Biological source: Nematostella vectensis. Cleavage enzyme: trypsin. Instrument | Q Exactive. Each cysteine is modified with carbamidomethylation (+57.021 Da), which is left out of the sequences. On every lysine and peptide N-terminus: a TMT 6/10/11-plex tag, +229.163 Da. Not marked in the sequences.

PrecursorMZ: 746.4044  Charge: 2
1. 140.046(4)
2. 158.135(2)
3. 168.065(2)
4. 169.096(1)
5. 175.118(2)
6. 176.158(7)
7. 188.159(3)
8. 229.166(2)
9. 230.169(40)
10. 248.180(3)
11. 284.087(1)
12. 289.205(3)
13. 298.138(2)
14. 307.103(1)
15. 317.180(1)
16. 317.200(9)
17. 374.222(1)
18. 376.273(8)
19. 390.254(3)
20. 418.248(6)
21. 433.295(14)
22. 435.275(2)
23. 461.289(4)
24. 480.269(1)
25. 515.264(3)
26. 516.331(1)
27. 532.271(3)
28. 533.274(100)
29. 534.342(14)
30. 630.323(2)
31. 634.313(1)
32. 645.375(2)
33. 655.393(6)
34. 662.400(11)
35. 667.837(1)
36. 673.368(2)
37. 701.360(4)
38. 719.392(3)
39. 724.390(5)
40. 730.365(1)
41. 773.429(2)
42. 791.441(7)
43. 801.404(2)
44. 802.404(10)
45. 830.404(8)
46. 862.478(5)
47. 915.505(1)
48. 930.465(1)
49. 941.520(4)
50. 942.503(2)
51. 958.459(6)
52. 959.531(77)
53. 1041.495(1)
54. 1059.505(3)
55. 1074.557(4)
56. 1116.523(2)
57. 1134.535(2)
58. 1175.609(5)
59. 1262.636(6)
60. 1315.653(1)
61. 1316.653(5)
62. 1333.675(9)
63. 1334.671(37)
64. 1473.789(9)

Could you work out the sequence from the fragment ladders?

The neutral mass of the precursor (m/z 746.4044, 2+) is 1490.794 Da.

Stepping through the y ions from the C-terminus, beginning from water plus a proton (19.018):
y1 376.273: +357.255 = K(+229.16)
y2 433.295: +57.022 = G
y3 534.342: +101.047 = T
y4 662.400: +128.058 = Q
y5 791.441: +129.041 = E
y6 862.478: +71.037 = A
y7 959.531: +97.053 = P
y8 1074.557: +115.026 = D
y9 1175.609: +101.052 = T
Subtract the last y ion from the whole peptide (MH+): 316.19 = S with the terminal +229.16

b ladder, read from the N-terminal end, beginning with a proton (1.007):
b1 317.200: +316.193 = S with the terminal +229.16
b2 418.248: +101.048 = T
b3 533.274: +115.026 = D
b4 630.323: +97.049 = P
b5 701.360: +71.037 = A
b6 830.404: +129.044 = E
b7 958.459: +128.055 = Q
b8 1059.505: +101.046 = T
b9 1116.523: +57.018 = G
The last b ion falls 357.27 short of MH+ minus water, which corresponds to K(+229.16)

Calculated mass 1490.798 Da; matched peptide STDPAEQTGK.

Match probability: 0.99
Peaks accounted for: y1 (376.273), y2 (433.295), y3 (534.342), y4 (662.400), y5 (791.441), y6 (862.478), y7 (959.531), y7 2+ (480.269), y8 (1074.557), y9 (1175.609), b1 (317.200), b2 (418.248), b3 (533.274), b4 (630.323), b5 (701.360), b6 (830.404), b7 (958.459), b8 (1059.505), b9 (1116.523), y3-H2O (516.331), y4-NH3 (645.375), y5-H2O (773.429), y7-H2O (941.520), y7-NH3 (942.503), b3-H2O (515.264), b8-H2O (1041.495), a1 (289.205), a2 (390.254), a5 (673.368), a6 (802.404), a7 (930.465), int PA (169.096), int PAE (298.138), whole tag (230.169)